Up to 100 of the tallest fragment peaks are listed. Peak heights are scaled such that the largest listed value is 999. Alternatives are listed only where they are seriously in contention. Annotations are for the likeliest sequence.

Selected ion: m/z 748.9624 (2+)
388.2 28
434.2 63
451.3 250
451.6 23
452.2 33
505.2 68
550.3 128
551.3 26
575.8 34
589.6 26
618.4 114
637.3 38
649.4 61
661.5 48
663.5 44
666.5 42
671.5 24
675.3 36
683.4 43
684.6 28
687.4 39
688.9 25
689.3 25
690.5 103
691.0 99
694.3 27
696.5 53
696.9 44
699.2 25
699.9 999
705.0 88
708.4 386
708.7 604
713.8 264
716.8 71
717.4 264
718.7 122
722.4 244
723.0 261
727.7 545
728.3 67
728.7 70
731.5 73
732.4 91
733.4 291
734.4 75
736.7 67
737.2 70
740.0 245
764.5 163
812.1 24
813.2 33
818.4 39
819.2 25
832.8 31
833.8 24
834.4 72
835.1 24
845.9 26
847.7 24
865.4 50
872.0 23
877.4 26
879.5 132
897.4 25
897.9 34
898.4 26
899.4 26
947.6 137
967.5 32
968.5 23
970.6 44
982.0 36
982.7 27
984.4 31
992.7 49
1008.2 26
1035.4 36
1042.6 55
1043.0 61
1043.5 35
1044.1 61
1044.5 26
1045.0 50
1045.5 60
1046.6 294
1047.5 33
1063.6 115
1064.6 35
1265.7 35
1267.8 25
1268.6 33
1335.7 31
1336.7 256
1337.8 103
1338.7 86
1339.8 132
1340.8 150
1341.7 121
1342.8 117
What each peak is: [(451.3, "y1"), (550.3, "y2"), (663.5, "y3"), (764.5, "y4"), (879.5, "y5"), (992.7, "y6"), (1063.6, "y7"), (434.2, "b1"), (618.4, "b3"), (733.4, "b4"), (834.4, "b5"), (947.6, "b6"), (1046.6, "b7"), (740.0, "prec-H2O^2"), (551.3, "y2 isotope"), (734.4, "b4 isotope"), (1047.5, "b7 isotope"), (1064.6, "y7 isotope")]
Peptide matches:
  [+304.2071]-EAIDTLVK[+304.2071]: 99%
Calculated mass: 1495.9107 Da; Explained intensity: 23%; Measured neutral mass: 1495.910 Da; Order not fixed by the main ion series: none

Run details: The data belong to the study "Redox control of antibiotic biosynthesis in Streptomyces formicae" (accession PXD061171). The sample derives from Streptomyces formicae. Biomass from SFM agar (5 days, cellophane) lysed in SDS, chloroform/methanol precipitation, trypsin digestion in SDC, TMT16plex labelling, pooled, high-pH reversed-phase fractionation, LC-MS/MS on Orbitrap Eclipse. Sample conditions: material: whole-cell biomass; medium: SFM agar; time: 5 days growth. Proteins were cut into peptides with trypsin. Precursors were fragmented using CID; instrument: Orbitrap Eclipse. Fragments were measured at unit resolution, so match them within 0.5 m/z.